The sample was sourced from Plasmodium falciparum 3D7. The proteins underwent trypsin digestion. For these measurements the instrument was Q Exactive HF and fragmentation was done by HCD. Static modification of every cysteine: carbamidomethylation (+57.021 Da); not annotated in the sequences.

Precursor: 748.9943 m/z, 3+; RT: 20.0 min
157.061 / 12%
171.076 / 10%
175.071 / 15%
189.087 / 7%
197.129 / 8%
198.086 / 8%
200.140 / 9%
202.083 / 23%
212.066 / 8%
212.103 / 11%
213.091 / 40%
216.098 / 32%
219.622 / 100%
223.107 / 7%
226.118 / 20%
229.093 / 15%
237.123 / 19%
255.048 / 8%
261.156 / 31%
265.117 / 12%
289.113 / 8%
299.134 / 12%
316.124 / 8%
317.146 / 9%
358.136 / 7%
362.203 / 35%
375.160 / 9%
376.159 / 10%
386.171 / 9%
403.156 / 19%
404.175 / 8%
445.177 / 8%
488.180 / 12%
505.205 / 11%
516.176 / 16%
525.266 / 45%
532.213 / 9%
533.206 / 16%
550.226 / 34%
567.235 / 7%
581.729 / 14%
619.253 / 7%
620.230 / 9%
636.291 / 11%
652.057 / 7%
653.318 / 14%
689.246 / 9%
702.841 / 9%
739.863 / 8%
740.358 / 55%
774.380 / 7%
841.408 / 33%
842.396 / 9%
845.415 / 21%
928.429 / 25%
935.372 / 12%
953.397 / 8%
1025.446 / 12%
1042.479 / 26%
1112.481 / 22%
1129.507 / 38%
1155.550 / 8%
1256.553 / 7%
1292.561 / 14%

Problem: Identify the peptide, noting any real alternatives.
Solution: SSNNFSSQTYSNSTSQYTNK [secure]

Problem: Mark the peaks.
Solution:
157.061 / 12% b2-H2O
171.076 / 10% internal ST-H2O
175.071 / 15% b2
189.087 / 7% internal ST
197.129 / 8% unassigned
198.086 / 8% internal SQ-H2O
200.140 / 9% unassigned
202.083 / 23% internal SN
212.066 / 8% unassigned
212.103 / 11% unassigned
213.091 / 40% unassigned
216.098 / 32% internal SQ
219.622 / 100% unassigned
223.107 / 7% unassigned
226.118 / 20% unassigned
229.093 / 15% internal NN
237.123 / 19% internal TY-CO
255.048 / 8% unassigned
261.156 / 31% y2
265.117 / 12% internal TY
289.113 / 8% b3
299.134 / 12% internal SQT-H2O
316.124 / 8% internal SNN
317.146 / 9% internal SQT
358.136 / 7% unassigned
362.203 / 35% y3
375.160 / 9% a4
376.159 / 10% internal NNF
386.171 / 9% unassigned
403.156 / 19% b4
404.175 / 8% internal SSQT
445.177 / 8% unassigned
488.180 / 12% unassigned
505.205 / 11% unassigned
516.176 / 16% unassigned
525.266 / 45% y4
532.213 / 9% b5-H2O
533.206 / 16% b5-NH3
550.226 / 34% b5
567.235 / 7% unassigned
581.729 / 14% unassigned
619.253 / 7% b6-H2O
620.230 / 9% b6-NH3
636.291 / 11% y5-NH3
652.057 / 7% unassigned
653.318 / 14% y5
689.246 / 9% unassigned
702.841 / 9% unassigned
739.863 / 8% unassigned
740.358 / 55% y6
774.380 / 7% unassigned
841.408 / 33% y7
842.396 / 9% unassigned
845.415 / 21% unassigned
928.429 / 25% y8
935.372 / 12% b9-H2O
953.397 / 8% b9
1025.446 / 12% y9-NH3
1042.479 / 26% y9
1112.481 / 22% y10-NH3
1129.507 / 38% y10
1155.550 / 8% unassigned
1256.553 / 7% unassigned
1292.561 / 14% y11

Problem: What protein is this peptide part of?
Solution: Parasitophorous vacuolar protein 2 (PF3D7_1226900, Q8I5E9), residues 439 to 458.

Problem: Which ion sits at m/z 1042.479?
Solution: Peak m/z 1042.479 -> y9: the last 9 residues (NSTSQYTNK), charge 1+.